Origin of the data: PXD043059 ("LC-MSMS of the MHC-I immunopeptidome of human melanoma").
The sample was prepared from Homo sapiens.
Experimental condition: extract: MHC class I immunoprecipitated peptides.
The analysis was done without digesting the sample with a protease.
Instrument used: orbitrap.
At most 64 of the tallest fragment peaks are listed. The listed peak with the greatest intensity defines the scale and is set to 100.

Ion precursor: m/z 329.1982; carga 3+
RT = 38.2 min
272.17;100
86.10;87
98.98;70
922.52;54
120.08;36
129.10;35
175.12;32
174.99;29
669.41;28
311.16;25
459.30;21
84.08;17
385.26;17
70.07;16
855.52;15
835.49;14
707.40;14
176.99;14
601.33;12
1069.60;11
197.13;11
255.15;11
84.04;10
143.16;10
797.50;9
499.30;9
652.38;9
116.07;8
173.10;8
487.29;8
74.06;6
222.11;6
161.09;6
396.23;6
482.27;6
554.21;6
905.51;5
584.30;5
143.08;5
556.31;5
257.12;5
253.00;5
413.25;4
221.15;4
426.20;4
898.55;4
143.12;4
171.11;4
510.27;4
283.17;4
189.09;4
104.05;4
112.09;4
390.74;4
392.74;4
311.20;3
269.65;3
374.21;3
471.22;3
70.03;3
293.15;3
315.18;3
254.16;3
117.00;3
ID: STKGLNLPR
Probability: 99%
Next best: none in contention
Error: +1.2 ppm; Explained intensity: 47%; Bonds covered: 8 of 8; Precursor neutral mass: 984.573 Da; Order not shown by the fragments: none
Marked peaks:
ion	m/z
y2	272.17
imm L/I	86.10
y1	175.12
y6	669.41
imm K-NH3	84.08
y3	385.26
imm P	70.07
b6	601.33
y2-NH3	255.15
y7	797.50
y4	499.30
y6-NH3	652.38
b5	487.29
imm T	74.06
a2	161.09
y4-NH3	482.27
b6-NH3	584.30
int. KGLN	413.25
y8	898.55
int. GL-CO	143.12
int. GL	171.11
b2	189.09
imm R-NH3	112.09
y7-NH3^2+	390.74
b4	374.21
y2-H2O	254.16